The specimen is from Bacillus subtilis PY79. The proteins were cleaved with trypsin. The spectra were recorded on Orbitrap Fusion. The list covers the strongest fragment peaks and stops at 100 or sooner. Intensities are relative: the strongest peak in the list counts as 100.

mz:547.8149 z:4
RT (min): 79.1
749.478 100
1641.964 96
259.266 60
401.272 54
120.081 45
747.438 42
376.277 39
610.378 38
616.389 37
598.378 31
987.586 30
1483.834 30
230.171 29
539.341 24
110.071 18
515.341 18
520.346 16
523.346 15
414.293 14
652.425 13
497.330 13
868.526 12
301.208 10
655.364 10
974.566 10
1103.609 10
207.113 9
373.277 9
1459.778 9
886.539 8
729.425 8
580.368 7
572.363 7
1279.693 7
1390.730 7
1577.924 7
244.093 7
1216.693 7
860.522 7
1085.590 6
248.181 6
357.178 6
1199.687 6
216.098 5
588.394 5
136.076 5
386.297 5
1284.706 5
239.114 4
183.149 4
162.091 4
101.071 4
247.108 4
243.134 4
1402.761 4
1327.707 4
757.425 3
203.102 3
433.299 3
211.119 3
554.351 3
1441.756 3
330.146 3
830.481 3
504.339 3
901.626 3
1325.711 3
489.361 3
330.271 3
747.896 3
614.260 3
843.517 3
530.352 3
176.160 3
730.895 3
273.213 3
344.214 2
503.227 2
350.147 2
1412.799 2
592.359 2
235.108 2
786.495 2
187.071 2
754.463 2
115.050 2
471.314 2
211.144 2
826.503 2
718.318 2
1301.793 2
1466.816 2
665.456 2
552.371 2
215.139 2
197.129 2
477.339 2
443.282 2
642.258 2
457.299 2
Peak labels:
120.081 → F immonium
747.438 → y4
376.277 → y1
610.378 → y3
616.389 → b4
598.378 → b4-H2O
230.171 → intact tag
110.071 → H immonium
515.341 → b3
523.346 → y2
414.293 → b2
497.330 → b3-H2O
301.208 → b1
974.566 → y6
1103.609 → y7
1459.778 → y11
729.425 → y4-H2O
244.093 → GGE internal
1216.693 → y8
860.522 → y5
1085.590 → y7-H2O
357.178 → LEN internal
588.394 → a4
386.297 → a2
1402.761 → y10
1441.756 → y11-H2O
843.517 → b7
273.213 → a1
786.495 → b6
Best hit: [+229.1629]-AITTLGGELENIHSFK[+229.1629], 0.99
Formula: C93[13C]8H164N22[15N]2O29; Theoretical neutral mass: 2187.2305 Da; Intensity explained: 40%; Cleavages seen: 15 of 15; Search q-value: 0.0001; Source protein: Ribosomal RNA small subunit methyltransferase G (rsmG, P25813); Protein positions: 187-202; Precursor neutral mass: 2187.230 Da